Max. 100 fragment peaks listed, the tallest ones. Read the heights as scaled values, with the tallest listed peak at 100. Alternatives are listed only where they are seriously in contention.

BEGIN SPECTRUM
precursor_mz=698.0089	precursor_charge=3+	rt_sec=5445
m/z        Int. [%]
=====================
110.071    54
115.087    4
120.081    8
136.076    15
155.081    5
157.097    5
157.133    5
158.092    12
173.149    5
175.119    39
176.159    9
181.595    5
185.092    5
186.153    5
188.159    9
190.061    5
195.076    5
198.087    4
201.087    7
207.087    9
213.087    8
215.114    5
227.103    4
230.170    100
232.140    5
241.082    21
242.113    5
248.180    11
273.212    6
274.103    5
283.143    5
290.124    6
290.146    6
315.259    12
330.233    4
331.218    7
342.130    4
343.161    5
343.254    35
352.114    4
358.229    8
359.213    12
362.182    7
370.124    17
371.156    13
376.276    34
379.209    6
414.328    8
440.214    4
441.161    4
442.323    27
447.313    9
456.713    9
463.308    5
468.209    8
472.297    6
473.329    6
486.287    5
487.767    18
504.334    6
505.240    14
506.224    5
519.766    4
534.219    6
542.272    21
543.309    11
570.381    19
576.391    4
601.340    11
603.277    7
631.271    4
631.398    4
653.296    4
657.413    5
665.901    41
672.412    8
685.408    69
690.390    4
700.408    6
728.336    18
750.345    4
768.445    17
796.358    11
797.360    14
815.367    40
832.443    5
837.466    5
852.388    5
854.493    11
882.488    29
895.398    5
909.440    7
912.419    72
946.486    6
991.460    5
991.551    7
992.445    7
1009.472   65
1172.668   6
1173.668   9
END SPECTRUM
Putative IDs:
1) (tmt)-LVQDM(ox)NHPPSGEYFGR	99%
Mass error: +0.1 ppm
Bond coverage: 14 of 15
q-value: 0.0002
Residues the ladder does not order: G11-E12
Peak assignments:
* 175.119 = y1
* 232.140 = y2
* 379.209 = y3
* 542.272 = y4
* 728.336 = y6
* 815.367 = y7
* 912.419 = y8
* 456.713 = y8++
* 1009.472 = y9
* 505.240 = y9++
* 343.254 = b1
* 442.323 = b2
* 570.381 = b3
* 685.408 = b4
* 832.443 = b5
* 946.486 = b6
* 158.092 = y1-NH3
* 215.114 = y2-NH3
* 362.182 = y3-NH3
* 181.595 = y3-NH3++
* 797.360 = y7-H2O
* 895.398 = y8-NH3
* 991.460 = y9-H2O
* 992.445 = y9-NH3
* 768.445 = b5-CH4SO
* 882.488 = b6-CH4SO
* 315.259 = a1
* 414.328 = a2
* 657.413 = a4
* 157.097 = internal PS-CO
* 185.092 = internal PS
* 242.113 = internal PSG
* 274.103 = internal SGE
* 343.161 = internal VQD
* 371.156 = internal PSGE
* 468.209 = internal PPSGE
* 534.219 = internal PSGEY
* 631.271 = internal PPSGEY
* 110.071 = immonium H
* 120.081 = immonium F
* 136.076 = immonium Y
* 230.170 = intact tag

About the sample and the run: Derived from Sus scrofa domesticus. The digest was prepared with trypsin. Instrument = Orbitrap Fusion Lumos; fragmentation = HCD.